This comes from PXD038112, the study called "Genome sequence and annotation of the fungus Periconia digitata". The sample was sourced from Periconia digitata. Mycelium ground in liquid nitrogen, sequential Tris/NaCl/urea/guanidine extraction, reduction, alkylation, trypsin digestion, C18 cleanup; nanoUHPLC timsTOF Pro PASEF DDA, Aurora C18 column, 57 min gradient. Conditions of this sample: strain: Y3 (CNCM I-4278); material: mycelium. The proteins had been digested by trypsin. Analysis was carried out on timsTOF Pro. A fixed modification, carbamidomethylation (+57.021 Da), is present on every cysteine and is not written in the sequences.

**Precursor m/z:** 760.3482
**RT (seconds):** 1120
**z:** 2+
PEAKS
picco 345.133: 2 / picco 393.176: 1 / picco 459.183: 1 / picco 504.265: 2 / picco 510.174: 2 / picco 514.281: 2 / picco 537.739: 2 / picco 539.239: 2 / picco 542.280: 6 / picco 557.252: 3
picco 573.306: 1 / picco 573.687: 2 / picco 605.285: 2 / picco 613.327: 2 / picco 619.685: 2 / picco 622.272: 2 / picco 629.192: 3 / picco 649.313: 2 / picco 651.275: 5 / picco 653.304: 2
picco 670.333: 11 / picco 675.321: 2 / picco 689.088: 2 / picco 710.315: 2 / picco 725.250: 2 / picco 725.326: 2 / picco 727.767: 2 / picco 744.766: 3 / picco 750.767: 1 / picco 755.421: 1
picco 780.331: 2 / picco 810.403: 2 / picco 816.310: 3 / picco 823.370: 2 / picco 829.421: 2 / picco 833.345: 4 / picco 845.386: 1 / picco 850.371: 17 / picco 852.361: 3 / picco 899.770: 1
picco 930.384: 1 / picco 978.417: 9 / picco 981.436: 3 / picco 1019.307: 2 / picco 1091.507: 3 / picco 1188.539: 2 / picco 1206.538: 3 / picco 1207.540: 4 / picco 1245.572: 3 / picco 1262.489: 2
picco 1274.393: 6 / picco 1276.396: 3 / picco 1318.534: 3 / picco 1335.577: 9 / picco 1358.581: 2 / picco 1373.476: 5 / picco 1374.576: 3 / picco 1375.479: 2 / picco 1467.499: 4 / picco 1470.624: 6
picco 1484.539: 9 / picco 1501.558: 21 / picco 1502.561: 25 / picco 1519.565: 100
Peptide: ALEDLQNNTQDMK, 99%
Molecular formula: C61H102N18O25S
Intensity explained: 23%
Protein match: 40S ribosomal protein S7 (PDIGIT_LOCUS3945, A0A9W4U8S5)
Residues: 69-81
Species: Periconia digitata
Stretches of unproven order: A1-L2, T9-Q10, D11-K13
Ions assigned: {"y3": 393.176, "y5": 622.272, "y7": 850.371, "y8": 978.417, "y9": 1091.507, "y10": 1206.538, "y11": 1335.577, "b5": 542.280, "b6": 670.333, "y7-NH3": 833.345, "y9-NH3++": 537.739, "y10-H2O": 1188.539, "y11-NH3": 1318.534, "b6-NH3": 653.304, "a5": 514.281, "internal-NTQD": 459.183}